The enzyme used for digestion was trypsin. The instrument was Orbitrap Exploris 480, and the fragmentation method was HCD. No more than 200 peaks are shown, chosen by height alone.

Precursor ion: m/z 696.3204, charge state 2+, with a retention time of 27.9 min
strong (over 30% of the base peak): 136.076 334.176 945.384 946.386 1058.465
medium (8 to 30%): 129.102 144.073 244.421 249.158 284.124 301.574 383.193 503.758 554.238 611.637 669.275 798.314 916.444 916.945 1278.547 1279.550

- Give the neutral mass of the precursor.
  1390.626 Da, the result of (m/z minus 1.00728) times 2.

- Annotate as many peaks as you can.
  129.102 → y1-H2O
136.076 → Y immonium
334.176 → b3
554.238 → y4
669.275 → y5
798.314 → y6
945.384 → y7
946.386 → y7 13C
1058.465 → y8
1278.547 → y10
1279.550 → y10 13C

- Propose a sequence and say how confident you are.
  IGYIFEDYDEK (confidence 0.99)

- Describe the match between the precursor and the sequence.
  Taking 696.3219 as the calculated m/z, the error equals -2.2 ppm.

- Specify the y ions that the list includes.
  y4, y5, y6, y7, y8 and y10.

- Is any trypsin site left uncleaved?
  Missed cleavages: none.